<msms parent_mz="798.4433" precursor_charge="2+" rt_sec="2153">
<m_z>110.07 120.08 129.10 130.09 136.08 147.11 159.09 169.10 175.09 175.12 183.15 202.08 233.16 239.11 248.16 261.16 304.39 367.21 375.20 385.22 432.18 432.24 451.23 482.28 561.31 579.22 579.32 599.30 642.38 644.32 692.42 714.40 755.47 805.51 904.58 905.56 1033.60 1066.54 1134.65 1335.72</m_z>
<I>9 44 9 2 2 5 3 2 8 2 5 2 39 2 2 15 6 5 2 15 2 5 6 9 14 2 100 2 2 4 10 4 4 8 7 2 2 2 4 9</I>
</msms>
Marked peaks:
- y1 +K, 147.11
- y2 +T, 248.16
- y3 +H, 385.22
- y4 +P, 482.28
- y5 +P, 579.32
- y6 +L, 692.42
- y9 +EVL, 1033.60
- y10 +T, 1134.65
- y13 +GGS, 1335.72
- b2 +FL, 261.16
- b4 +GG, 375.20
- y1-H2O, 129.10
- y1-NH3, 130.09
- y3-H2O, 367.21
- y5-H2O, 561.31
- a2, 233.16
- internal GGS, 202.08
- internal HT, 239.11
- imm(H), 110.07
- imm(F), 120.08
Candidate: FLGGSTEVLLPPHTK
Confidence: 99%
Mods: none | Bonds covered: 10 of 14 | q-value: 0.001 | Measured neutral mass: 1594.872 Da | Residues whose order the peaks leave open: F1-L2, E7-L9

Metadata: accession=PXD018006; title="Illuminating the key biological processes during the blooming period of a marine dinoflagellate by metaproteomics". Source species: Prorocentrum donghaiense. Experimental condition: material: cells (field phytoplankton); setting: coastal sea, dinoflagellate bloom area; extract: tryptic peptides, high-pH reversed-phase fraction. The protease used was trypsin. The spectra come from Q Exactive HF, and fragmentation was by HCD.